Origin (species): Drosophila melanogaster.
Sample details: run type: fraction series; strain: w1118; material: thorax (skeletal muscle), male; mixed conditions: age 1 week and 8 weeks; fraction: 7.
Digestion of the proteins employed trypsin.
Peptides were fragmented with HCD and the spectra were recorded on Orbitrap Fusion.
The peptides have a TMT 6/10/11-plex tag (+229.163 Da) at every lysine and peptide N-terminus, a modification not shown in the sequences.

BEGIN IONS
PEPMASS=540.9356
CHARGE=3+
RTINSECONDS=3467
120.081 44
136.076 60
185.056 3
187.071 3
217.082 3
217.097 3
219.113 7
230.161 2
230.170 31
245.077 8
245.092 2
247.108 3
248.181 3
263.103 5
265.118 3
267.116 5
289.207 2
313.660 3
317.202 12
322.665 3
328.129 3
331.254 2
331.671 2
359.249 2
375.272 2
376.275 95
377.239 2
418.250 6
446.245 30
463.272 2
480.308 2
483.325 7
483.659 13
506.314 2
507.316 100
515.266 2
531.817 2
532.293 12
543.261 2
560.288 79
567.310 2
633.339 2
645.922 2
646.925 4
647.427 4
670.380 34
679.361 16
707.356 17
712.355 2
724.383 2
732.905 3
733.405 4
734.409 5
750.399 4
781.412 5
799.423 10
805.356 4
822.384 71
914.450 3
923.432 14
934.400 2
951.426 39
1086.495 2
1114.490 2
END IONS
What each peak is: 376.275 [y1 +K], 507.316 [y2 +M], 670.380 [y3 +Y], 799.423 [y4 +E], 914.450 [y5 +D], 317.202 [b1 +S], 446.245 [b2 +E], 560.288 [b3 +N], 707.356 [b4 +F], 822.384 [b5 +D], 951.426 [b6 +E], 1114.490 [b7 +Y], 359.249 [y1-NH3], 781.412 [y4-H2O], 543.261 [b3-NH3], 805.356 [b5-NH3], 934.400 [b6-NH3], 289.207 [a1], 418.250 [a2], 532.293 [a3], 679.361 [a4], 923.432 [a6], 1086.495 [a7], 217.082 [int DE-CO], 245.077 [int DE], 263.103 [int FD], 120.081 [immonium F], 136.076 [immonium Y], 230.170 [whole tag]
Likeliest peptide: SENFDEYMK [0.99]
PTMs: only the fixed ones | Intensity explained: 86% | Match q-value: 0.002 | Protein: Fatty acid-binding protein, muscle (fabp, Q8INK3) | Position in protein: 13-21 | Organism: Drosophila melanogaster | Precursor neutral mass: 1619.785 Da | Order not fixed by the main ion series: none